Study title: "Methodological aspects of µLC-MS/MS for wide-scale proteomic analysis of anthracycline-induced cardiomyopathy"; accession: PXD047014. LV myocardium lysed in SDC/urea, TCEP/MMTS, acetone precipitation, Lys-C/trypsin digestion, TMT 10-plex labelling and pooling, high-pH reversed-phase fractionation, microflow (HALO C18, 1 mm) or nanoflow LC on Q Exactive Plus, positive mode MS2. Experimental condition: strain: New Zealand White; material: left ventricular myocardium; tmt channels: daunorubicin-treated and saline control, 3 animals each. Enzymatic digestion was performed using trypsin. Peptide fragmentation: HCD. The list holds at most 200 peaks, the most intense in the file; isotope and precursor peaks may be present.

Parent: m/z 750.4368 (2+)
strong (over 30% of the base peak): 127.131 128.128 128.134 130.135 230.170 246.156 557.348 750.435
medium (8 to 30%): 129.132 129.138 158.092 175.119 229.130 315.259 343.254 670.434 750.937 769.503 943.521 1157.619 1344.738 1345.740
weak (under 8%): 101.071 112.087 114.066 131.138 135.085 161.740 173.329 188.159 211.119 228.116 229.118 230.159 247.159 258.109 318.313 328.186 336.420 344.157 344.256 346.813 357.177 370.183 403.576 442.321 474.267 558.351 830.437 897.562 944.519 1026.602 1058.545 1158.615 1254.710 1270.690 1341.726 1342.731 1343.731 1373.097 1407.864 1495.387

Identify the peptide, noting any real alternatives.
[+229.1629]-IVDLVQELDAR
Estimated confidence: 99%

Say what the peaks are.
175.12 y1 +R; 246.16 y2 +A; 474.27 y4 +LD; 830.44 y7 +VQE; 943.52 y8 +L; 1058.55 y9 +D; 1157.62 y10 +V; 343.25 b1 +[+229.1629]-I; 442.32 b2 +V; 557.35 b3 +D; 670.43 b4 +L; 769.50 b5 +V; 897.56 b6 +Q; 1026.60 b7 +E; 1254.71 b9 +LD; 158.09 y1-NH3; 229.13 y2-NH3; 344.16 y3-NH3; 315.26 a1; 750.44 precursor++; 229.12 int(DL); 258.11 int(QE); 328.19 int(VDL); 357.18 int(VQE); 101.07 Q immonium; 112.09 R-NH3 immonium; 230.17 cleaved tag; 127.13 reporter; 128.13 reporter; 128.13 reporter; 129.13 reporter; 129.14 reporter; 130.14 reporter; 131.14 reporter; 247.16 y2 M+1; 344.26 b1 M+1; 558.35 b3 M+1; 750.94 precursor++ M+1; 944.52 y8 M+1; 1158.62 y10 M+1

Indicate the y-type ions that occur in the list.
y1, y2, y4, y7, y8, y9 and y10.

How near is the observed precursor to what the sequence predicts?
Calculated m/z 750.4352 implies an error of +2.2 ppm.

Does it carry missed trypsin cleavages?
There are none.

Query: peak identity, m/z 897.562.
The peak at m/z 897.562 is the ion b6, which here means the first 6 residues (IVDLVQ), charge 1+.